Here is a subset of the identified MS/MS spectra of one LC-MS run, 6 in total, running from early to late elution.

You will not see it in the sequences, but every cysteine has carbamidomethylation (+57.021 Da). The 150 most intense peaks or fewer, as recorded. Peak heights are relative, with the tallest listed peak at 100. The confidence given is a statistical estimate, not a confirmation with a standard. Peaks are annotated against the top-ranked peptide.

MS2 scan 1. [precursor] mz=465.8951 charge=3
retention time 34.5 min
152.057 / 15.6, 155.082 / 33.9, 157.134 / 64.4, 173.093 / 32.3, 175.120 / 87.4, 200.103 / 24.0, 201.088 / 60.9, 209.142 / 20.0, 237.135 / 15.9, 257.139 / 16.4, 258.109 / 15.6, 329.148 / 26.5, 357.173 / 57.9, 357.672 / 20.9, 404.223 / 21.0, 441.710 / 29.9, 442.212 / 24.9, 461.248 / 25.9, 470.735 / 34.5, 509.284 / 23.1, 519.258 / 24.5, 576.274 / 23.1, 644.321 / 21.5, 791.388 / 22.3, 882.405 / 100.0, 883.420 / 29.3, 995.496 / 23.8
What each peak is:
509.284  y5
882.405  y9
441.710  y9++
995.496  y10
200.103  b3
329.148  b4
258.109  internal-GAE
442.212  y9++ isotope
Assignment: AGAEAISNGDHGPAK isolated at M+1
Est. probability: 85%
Not ruled out: other (prob. 15%)
Calculated monoisotopic mass: 1393.6586 Da | Residues whose order the peaks leave open: A1-A3, S7-D10, H11-K15

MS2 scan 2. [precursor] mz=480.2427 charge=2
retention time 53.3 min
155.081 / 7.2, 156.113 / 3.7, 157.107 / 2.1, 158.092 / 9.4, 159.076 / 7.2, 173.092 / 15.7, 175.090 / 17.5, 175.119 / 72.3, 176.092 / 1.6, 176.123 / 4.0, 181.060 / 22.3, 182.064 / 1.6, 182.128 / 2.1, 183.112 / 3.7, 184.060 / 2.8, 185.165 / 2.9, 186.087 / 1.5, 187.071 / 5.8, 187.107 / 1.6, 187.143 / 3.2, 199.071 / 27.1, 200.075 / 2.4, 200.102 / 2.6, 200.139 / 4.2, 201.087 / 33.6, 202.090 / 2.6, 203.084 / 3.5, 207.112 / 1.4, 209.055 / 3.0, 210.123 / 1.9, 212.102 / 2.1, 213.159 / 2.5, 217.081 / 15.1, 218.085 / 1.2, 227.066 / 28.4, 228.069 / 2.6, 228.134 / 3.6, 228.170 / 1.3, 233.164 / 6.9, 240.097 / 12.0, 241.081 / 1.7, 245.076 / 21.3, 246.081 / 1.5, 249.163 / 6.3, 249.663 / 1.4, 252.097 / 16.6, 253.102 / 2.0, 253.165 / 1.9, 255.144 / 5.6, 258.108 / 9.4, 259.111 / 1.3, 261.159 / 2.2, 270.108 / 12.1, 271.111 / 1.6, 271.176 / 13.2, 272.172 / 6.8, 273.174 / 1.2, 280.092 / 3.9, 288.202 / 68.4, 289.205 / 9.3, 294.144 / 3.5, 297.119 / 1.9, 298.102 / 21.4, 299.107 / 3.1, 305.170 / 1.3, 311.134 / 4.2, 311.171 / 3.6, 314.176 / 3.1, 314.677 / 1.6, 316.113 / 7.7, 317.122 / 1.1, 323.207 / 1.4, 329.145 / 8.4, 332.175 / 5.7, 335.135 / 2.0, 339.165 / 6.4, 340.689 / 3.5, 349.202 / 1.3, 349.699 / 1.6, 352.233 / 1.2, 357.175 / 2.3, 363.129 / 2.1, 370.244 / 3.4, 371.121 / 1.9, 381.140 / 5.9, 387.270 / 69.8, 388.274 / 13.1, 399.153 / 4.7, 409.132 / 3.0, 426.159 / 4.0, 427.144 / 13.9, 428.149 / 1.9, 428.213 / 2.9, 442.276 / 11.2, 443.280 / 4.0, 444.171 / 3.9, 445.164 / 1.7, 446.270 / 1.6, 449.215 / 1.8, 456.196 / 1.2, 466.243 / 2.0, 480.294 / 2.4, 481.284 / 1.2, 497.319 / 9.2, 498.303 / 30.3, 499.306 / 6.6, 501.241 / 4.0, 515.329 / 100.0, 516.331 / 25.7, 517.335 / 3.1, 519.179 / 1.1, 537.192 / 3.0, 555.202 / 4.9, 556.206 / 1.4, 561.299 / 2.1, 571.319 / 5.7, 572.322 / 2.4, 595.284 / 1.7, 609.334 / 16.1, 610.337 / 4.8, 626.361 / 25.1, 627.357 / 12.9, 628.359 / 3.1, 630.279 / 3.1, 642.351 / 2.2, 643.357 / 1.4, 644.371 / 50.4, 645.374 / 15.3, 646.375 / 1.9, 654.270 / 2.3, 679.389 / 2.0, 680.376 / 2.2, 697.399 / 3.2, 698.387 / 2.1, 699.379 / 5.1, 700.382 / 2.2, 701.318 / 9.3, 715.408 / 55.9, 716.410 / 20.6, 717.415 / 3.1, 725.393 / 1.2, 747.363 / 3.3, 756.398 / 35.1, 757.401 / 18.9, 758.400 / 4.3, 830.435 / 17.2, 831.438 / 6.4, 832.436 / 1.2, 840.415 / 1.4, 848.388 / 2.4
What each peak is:
175.119  y1
288.202  y2
387.270  y3
515.329  y4
644.371  y5
715.408  y6
830.435  y7
245.076  b2
316.113  b3
157.107  y1-H2O
158.092  y1-NH3
271.176  y2-NH3
370.244  y3-NH3
497.319  y4-H2O
498.303  y4-NH3
626.361  y5-H2O
314.176  y5-NH3++
697.399  y6-H2O
698.387  y6-NH3
349.202  y6-H2O++
227.066  b2-H2O
298.102  b3-H2O
427.144  b4-H2O
555.202  b5-H2O
654.270  b6-H2O
217.081  a2
159.076  internal-DA-CO
173.092  internal-AE-CO
185.165  internal-VL-CO
187.071  internal-DA
200.139  internal-QV-CO
201.087  internal-AE
213.159  internal-VL
228.134  internal-QV
240.097  internal-EQ-H2O
258.108  internal-EQ
311.134  internal-AEQ-H2O
329.145  internal-AEQ
339.165  internal-EQV-H2O
357.175  internal-EQV
428.213  internal-AEQV
444.171  internal-DAEQ
176.123  y1 isotope
202.090  internal-AE isotope
218.085  a2 isotope
228.069  b2-H2O isotope
246.081  b2 isotope
259.111  internal-EQ isotope
289.205  y2 isotope
299.107  b3-H2O isotope
314.677  y5-NH3++ isotope
388.274  y3 isotope
428.149  b4-H2O isotope
499.306  y4-NH3 isotope
516.331  y4 isotope
517.335  y4 2nd isotope
556.206  b5-H2O isotope
645.374  y5 isotope
646.375  y5 2nd isotope
716.410  y6 isotope
717.415  y6 2nd isotope
831.438  y7 isotope
832.436  y7 2nd isotope
Assignment: EDAEQVLR
Est. probability: 99%
Calculated monoisotopic mass: 958.4720 Da | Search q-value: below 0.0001 | From protein: Peptidoglycan binding domain protein (SPO1354, Q5LTQ9) | Position in protein: 132-139 | Residues whose order the peaks leave open: none

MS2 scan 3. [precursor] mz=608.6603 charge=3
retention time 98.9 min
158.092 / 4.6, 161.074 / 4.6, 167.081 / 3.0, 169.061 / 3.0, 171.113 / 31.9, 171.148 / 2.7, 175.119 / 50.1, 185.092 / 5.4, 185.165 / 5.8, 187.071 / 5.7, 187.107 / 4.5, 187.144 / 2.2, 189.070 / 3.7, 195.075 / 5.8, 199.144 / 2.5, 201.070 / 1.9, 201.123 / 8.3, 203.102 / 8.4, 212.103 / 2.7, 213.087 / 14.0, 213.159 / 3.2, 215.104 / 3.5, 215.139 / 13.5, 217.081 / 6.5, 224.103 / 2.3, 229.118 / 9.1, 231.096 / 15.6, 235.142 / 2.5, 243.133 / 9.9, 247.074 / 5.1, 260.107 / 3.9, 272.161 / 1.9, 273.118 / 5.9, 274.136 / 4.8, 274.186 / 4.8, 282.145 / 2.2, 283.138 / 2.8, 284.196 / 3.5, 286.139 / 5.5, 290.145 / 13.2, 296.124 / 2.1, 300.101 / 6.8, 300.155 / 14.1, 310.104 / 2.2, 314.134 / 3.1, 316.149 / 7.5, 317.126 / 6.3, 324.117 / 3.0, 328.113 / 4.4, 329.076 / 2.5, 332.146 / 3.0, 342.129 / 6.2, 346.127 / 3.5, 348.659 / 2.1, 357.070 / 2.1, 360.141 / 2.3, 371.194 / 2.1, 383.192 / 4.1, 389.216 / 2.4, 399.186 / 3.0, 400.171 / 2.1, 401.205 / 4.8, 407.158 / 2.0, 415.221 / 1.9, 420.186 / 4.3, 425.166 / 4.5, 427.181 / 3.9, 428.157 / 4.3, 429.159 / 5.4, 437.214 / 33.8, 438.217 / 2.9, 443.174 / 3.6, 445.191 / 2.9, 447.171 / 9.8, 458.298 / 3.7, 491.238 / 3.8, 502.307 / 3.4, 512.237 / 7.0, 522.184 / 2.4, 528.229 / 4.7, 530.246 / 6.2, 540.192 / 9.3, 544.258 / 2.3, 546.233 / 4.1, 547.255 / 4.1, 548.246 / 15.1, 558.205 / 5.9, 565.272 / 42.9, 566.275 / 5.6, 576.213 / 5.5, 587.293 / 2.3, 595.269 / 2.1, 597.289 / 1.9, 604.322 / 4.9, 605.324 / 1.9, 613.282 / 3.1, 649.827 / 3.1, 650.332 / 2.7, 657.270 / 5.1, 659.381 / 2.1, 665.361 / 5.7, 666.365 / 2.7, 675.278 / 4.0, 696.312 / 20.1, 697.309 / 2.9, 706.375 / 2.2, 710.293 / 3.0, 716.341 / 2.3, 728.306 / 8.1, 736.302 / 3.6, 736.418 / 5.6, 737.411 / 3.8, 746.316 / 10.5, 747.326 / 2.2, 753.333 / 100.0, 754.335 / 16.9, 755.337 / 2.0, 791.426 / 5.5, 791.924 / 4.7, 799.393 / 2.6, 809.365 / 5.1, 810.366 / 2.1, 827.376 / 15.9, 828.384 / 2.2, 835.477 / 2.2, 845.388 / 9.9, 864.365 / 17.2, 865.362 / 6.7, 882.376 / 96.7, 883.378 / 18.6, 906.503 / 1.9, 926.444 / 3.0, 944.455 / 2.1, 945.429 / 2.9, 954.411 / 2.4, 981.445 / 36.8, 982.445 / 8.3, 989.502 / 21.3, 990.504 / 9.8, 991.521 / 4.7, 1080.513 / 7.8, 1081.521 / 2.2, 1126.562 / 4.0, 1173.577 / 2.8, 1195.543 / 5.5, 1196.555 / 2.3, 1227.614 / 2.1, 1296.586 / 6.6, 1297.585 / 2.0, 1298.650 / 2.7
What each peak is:
175.119  y1
274.186  y2
989.502  y8
1126.562  y9
1227.614  y10
1298.650  y11
649.827  y11++
706.375  y12++
791.426  y14++
243.133  b2
300.155  b3
158.092  y1-NH3
282.145  b3-H2O
215.139  a2
272.161  a3
650.332  y11++ isotope
791.924  y14++ isotope
990.504  y8 isotope
Assignment: LEGLIATHPNVFEEVR
Est. probability: 90%
Calculated monoisotopic mass: 1822.9577 Da | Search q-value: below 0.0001 | From protein: Acetylornithine aminotransferase (argD, Q5LUU0) | Position in protein: 310-325 | Residues whose order the peaks leave open: L1-E2, P9-E14
Further peaks fit a co-eluting peptide: GLETETDVVEGMQFDR (3+), giving b2 171.113, y2 290.145, b4 401.205, y3 437.214, b5 530.246, y4 565.272, y5 696.312, b7 746.316, y6 753.333, b8 845.388, y7 882.376, b9 944.455, y8 981.445, y9 1080.513, y10 1195.543, y11 1296.586

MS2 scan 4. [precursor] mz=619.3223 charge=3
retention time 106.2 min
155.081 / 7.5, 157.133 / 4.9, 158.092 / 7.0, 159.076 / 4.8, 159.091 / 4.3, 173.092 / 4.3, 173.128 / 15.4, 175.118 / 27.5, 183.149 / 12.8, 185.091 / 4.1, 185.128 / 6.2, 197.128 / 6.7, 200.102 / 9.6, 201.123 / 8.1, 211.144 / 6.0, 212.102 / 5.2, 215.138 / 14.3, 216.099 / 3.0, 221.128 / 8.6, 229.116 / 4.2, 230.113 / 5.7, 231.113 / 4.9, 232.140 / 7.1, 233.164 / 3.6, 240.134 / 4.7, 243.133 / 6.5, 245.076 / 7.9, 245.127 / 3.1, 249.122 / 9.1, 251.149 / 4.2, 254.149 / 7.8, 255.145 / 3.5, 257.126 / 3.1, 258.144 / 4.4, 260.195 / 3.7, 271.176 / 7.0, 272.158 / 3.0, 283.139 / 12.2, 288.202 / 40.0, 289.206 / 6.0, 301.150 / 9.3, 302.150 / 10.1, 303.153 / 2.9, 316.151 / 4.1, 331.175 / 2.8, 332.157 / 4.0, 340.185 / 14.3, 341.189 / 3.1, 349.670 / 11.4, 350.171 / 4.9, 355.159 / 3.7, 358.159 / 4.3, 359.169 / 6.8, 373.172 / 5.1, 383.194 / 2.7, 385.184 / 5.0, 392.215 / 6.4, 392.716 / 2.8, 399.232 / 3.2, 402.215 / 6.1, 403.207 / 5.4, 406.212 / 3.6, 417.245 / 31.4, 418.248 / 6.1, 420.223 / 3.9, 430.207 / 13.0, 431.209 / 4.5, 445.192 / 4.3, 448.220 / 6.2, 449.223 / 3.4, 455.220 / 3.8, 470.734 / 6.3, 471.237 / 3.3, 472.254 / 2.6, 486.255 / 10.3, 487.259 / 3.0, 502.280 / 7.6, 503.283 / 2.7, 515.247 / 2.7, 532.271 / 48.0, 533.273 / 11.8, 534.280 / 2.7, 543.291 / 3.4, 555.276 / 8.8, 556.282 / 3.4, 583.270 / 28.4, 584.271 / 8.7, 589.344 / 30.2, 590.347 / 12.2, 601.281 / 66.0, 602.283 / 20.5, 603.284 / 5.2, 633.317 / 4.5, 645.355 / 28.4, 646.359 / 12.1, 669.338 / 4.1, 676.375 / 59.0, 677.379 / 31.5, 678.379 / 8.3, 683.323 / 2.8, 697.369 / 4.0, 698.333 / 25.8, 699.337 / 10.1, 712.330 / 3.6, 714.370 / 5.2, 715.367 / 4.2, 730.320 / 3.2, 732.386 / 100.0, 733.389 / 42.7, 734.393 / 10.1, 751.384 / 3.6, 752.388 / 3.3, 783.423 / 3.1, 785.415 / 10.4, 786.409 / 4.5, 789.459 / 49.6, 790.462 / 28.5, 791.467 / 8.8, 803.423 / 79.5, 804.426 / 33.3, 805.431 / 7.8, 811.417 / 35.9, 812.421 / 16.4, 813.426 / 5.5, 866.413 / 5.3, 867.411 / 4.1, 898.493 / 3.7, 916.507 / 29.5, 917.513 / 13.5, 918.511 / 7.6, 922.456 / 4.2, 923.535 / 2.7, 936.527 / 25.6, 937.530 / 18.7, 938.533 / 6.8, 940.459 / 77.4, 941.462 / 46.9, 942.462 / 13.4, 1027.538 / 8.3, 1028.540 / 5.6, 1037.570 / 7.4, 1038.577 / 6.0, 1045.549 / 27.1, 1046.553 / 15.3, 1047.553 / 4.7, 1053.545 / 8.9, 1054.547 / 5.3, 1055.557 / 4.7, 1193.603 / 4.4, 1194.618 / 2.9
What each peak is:
175.118  y1
288.202  y2
417.245  y3
532.271  y4
645.355  y5
732.386  y6
803.423  y7
402.215  y7++
916.507  y8
1045.549  y9
258.144  b2
373.172  b3
486.255  b4
601.281  b5
698.333  b6
349.670  b6++
811.417  b7
406.212  b7++
940.459  b8
470.734  b8++
1053.545  b9
158.092  y1-NH3
271.176  y2-NH3
399.232  y3-H2O
515.247  y4-NH3
714.370  y6-H2O
785.415  y7-H2O
898.493  y8-H2O
1027.538  y9-H2O
240.134  b2-H2O
355.159  b3-H2O
583.270  b5-H2O
922.456  b8-H2O
1193.603  b11-H2O
783.423  a7
157.133  internal-IA-CO
159.076  internal-AS
173.128  internal-SI-CO
183.149  internal-PI-CO
185.128  internal-IA
201.123  internal-SI
211.144  internal-PI
215.138  internal-IE-CO
229.116  internal-DL
243.133  internal-IE
245.076  internal-ED
254.149  internal-IAS-H2O
272.158  internal-IAS
316.151  internal-SID
340.185  internal-PIE
358.159  internal-EDL
445.192  internal-SIDE
289.206  y2 isotope
341.189  internal-PIE isotope
350.171  b6++ isotope
418.248  y3 isotope
471.237  b8++ isotope
487.259  b4 isotope
533.273  y4 isotope
534.280  y4 2nd isotope
584.271  b5-H2O isotope
602.283  b5 isotope
603.284  b5 2nd isotope
646.359  y5 isotope
699.337  b6 isotope
715.367  y6-H2O isotope
733.389  y6 isotope
734.393  y6 2nd isotope
804.426  y7 isotope
805.431  y7 2nd isotope
812.421  b7 isotope
813.426  b7 2nd isotope
917.513  y8 isotope
918.511  y8 2nd isotope
941.462  b8 isotope
942.462  b8 2nd isotope
1028.540  y9-H2O isotope
1046.553  y9 isotope
1047.553  y9 2nd isotope
1054.547  b9 isotope
1055.557  b9 2nd isotope
Assignment: KEDLDPIEIASIDEIR
Est. probability: 90%
Calculated monoisotopic mass: 1854.9575 Da | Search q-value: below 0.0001 | From protein: Phenylacetate-coenzyme A ligase (paaF, Q5LVG0) | Position in protein: 8-23 | Residues whose order the peaks leave open: K1-E2
Further peaks fit a co-eluting peptide: AGATFISPFIGR (2+), giving b3 200.102, y2 232.140, b4 301.150, b5 448.220, y5 589.344, y6 676.375, y7 789.459, y8 936.527, y9 1037.570

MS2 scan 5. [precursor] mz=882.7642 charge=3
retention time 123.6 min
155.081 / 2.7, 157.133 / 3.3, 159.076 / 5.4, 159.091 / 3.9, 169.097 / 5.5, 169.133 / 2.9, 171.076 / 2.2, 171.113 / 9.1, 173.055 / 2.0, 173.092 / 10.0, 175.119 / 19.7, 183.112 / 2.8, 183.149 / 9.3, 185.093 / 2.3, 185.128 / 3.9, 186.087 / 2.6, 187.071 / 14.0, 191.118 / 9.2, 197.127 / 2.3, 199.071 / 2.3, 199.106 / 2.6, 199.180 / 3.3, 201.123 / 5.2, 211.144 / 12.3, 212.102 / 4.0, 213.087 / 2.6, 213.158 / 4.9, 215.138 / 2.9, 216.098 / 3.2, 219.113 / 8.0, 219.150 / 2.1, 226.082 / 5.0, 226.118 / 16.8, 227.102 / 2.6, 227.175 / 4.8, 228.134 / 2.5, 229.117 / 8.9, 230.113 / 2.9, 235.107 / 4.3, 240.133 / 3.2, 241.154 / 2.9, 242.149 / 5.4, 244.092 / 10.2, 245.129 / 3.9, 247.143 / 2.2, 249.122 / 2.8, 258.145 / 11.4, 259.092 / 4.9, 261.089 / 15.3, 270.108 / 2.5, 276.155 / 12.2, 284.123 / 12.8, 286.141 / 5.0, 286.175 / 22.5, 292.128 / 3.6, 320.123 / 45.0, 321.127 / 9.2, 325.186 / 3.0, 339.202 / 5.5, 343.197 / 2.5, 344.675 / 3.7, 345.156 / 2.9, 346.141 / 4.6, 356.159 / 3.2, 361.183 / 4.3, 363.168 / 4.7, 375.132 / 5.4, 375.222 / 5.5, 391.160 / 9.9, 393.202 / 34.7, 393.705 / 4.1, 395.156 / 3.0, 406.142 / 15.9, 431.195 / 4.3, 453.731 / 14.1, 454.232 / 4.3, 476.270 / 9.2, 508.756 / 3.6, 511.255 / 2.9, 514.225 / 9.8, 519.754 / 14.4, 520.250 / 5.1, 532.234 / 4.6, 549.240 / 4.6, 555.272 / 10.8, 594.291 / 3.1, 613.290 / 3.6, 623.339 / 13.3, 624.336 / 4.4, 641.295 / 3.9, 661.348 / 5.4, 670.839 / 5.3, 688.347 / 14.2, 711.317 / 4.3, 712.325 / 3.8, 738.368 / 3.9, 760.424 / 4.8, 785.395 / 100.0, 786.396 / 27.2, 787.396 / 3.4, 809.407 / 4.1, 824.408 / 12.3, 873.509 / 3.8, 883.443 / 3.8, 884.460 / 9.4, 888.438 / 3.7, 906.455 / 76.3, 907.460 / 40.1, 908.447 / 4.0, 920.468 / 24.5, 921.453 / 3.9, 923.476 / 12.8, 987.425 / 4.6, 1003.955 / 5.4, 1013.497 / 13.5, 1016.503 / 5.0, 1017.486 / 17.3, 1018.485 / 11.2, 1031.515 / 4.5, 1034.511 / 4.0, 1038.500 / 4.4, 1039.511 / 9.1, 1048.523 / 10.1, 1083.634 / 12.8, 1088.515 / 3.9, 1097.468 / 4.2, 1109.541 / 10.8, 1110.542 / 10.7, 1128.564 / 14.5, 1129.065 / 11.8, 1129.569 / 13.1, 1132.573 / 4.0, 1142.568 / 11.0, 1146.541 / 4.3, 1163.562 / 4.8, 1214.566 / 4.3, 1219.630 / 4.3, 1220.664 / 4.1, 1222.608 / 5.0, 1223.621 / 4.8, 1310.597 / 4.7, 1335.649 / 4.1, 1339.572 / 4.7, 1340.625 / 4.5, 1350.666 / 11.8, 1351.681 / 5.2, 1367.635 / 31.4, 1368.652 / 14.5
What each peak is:
276.155  y2
375.222  y3
476.270  y4
623.339  y5
738.368  y6
809.407  y7
906.455  y8
453.731  y8++
1034.511  y9
1128.564  y21++
173.055  b2
320.123  b3
391.160  b4
1214.566  b12
258.145  y2-H2O
888.438  y8-H2O
1016.503  y9-H2O
1017.486  y9-NH3
508.756  y9-H2O++
1003.955  b20-NH3++
292.128  a3
363.168  a4
226.118  internal-APG
284.123  internal-PAD
286.141  internal-VDA
339.202  internal-LQP
431.195  internal-DFAP
321.127  b3 isotope
454.232  y8++ isotope
907.460  y8 isotope
1018.485  y9-NH3 isotope
1129.065  y21++ isotope
1129.569  y21++ 2nd isotope
Assignment: GDFAPGSFGHQLVDALQPADFTVEK
Est. probability: 90%
Calculated monoisotopic mass: 2645.2762 Da | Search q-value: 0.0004 | From protein: Isochorismatase family protein (SPO1471, Q5LTE3) | Position in protein: 92-116 | Residues whose order the peaks leave open: G1-D2, P5-L12, V13-L16, E24-K25

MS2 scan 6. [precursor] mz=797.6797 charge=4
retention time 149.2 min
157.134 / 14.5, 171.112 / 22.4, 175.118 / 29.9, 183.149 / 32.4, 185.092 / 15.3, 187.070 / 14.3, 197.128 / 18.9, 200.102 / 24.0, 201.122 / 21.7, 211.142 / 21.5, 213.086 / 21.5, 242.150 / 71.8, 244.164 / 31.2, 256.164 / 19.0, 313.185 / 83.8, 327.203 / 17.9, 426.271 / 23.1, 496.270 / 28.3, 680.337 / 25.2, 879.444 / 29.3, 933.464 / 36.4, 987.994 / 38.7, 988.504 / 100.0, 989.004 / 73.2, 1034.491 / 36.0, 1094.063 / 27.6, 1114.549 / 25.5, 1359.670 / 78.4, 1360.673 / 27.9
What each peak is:
175.118  y1
933.464  y8
1359.670  y12
680.337  y12++
171.112  b2
242.150  b3
313.185  b4
426.271  b5
183.149  internal-LP-CO
185.092  internal-PD-CO
187.070  internal-AD
201.122  internal-TV
211.142  internal-LP
213.086  internal-PD
256.164  internal-AAL
1360.673  y12 isotope
Assignment: AVAALPPEAPAAMILLADLPDLTESDLNTVR
Est. probability: 90%
Calculated monoisotopic mass: 3186.6846 Da | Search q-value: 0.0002 | From protein: MobA-like NTP transferase domain-containing protein (SPO1627, Q5LSY7) | Position in protein: 85-115 | Residues whose order the peaks leave open: A1-V2, P6-L19, P20-T23, E24-V30

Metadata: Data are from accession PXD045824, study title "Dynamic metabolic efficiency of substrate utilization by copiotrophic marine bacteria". Species in the dataset: Alteromonas macleodii and Ruegeria pomeroyi DSS-3. Proteins were cut into peptides with trypsin. Source instrument: Orbitrap Fusion.